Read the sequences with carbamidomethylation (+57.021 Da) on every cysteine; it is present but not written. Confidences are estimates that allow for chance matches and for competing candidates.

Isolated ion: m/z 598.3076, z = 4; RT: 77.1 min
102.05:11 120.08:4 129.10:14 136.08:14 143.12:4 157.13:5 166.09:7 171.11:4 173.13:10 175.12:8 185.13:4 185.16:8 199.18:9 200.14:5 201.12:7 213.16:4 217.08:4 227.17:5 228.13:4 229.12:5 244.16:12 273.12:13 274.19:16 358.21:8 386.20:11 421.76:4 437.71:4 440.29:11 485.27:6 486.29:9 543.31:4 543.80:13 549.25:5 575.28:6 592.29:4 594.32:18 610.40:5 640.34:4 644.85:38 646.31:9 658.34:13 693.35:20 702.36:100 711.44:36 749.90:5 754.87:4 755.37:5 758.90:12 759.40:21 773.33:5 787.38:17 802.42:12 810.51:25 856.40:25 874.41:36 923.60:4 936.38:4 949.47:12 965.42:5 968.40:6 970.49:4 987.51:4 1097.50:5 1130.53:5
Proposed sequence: KLATEDESIDTTDEIGRLEVR
Estimated probability: 99%
Modified residues: none; Molecular formula: C99H168N28O40; Share of listed intensity explained: 59%; Cleavages seen: 12 of 20
Identified fragments:
102.05 11 E immonium
120.08 4 unknown
129.10 14 unknown
136.08 14 unknown
143.12 4 int IG-CO
157.13 5 int LA-CO
166.09 7 unknown
171.11 4 int IG
173.13 10 int SI-CO
175.12 8 y1
185.13 4 int LA
185.16 8 unknown
199.18 9 unknown
200.14 5 unknown
201.12 7 int SI
213.16 4 unknown
217.08 4 int ES
227.17 5 unknown
228.13 4 unknown
229.12 5 int ID
244.16 12 unknown
273.12 13 unknown
274.19 16 y2
358.21 8 unknown
386.20 11 y3-NH3
421.76 4 y7++
437.71 4 b8++
440.29 11 unknown
485.27 6 unknown
486.29 9 y8++
543.31 4 b5
543.80 13 y9++
549.25 5 unknown
575.28 6 unknown
592.29 4 unknown
594.32 18 y10++
610.40 5 unknown
640.34 4 b6-H2O
644.85 38 y11++
646.31 9 unknown
658.34 13 b6
693.35 20 y12-H2O++
702.36 100 y12++
711.44 36 unknown
749.90 5 y13-H2O++
754.87 4 unknown
755.37 5 unknown
758.90 12 y13++
759.40 21 unknown
773.33 5 unknown
787.38 17 b7
802.42 12 y14++
810.51 25 unknown
856.40 25 b8-H2O
874.41 36 b8
923.60 4 unknown
936.38 4 unknown
949.47 12 unknown
965.42 5 unknown
968.40 6 unknown
970.49 4 unknown
987.51 4 b9
1097.50 5 unknown
1130.53 5 unknown
Looks chimeric with: NLCEQGAYVLAGNADAK, charge 3, m/z 598.62; its peaks: 228.13 is b2, 575.28 is y6, 646.31 is y7, 759.40 is y8, 773.33 is b7, 936.38 is b8

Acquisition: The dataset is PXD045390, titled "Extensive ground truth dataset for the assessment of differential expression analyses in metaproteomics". Proteins were proteolysed with trypsin. Setup: Orbitrap Exploris 480, HCD.